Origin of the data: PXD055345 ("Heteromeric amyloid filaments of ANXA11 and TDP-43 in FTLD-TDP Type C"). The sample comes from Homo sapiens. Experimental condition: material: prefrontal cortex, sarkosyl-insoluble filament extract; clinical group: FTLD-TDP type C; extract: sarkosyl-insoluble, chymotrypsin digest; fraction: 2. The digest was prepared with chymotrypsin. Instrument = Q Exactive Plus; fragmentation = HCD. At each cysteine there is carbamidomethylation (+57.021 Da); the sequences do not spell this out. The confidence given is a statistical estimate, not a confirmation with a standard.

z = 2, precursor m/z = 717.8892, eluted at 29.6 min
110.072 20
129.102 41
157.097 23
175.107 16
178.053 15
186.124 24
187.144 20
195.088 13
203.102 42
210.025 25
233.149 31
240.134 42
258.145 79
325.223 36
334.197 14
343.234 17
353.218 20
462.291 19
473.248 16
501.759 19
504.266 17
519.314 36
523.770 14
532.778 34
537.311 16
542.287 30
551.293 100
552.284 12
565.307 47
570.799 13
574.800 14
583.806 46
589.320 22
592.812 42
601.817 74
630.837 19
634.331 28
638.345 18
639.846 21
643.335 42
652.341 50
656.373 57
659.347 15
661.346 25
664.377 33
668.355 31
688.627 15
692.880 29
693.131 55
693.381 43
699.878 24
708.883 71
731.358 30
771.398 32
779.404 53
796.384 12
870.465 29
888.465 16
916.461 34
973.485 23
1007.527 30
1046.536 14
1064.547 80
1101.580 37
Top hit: VGTIGHVDHGKTTL
Estimated confidence: 0.99
Alternatives: n/a
Formula: C62H103N19O20
Calculated mass: 1433.7627 Da
Error: +0.8 ppm
Explained intensity: 75%
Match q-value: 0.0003
Order not fixed by the main ion series: none
Peak annotations:
* 551.29 = b11++
* 1064.55 = y10+
* 258.15 = b3+
* 601.82 = b12++
* 708.88 = parent-H2O++
* 656.37 = y6+
* 779.40 = b8+
* 652.34 = b13++
* 565.31 = b6+
* 643.34 = b13-H2O++
* 203.10 = TT internal
* 240.13 = b3-H2O+
* 592.81 = b12-H2O++
* 129.10 = a2+
* 1101.58 = b11+
* 519.31 = y5+
* 532.78 = y10++
* 916.46 = b9+
* 664.38 = b7+
* 771.40 = y7+
* 668.36 = y13++
* 233.15 = y2+
* 1007.53 = y9+
* 542.29 = b11-H2O++
* 870.47 = y8+
* 186.12 = GK internal
* 157.10 = b2+
* 973.49 = b10+
* 589.32 = y11++
* 639.85 = y12++
* 110.07 = immonium H
* 353.22 = b4-H2O+
* 630.84 = y12-H2O++
* 462.29 = y4+
* 504.27 = y9++
* 888.47 = a9+
* 537.31 = a6+
* 175.11 = TT-CO internal
* 659.35 = y13-H2O++
* 1046.54 = y10-H2O+
* 334.20 = y3+
* 523.77 = y10-H2O++
* 195.09 = GH internal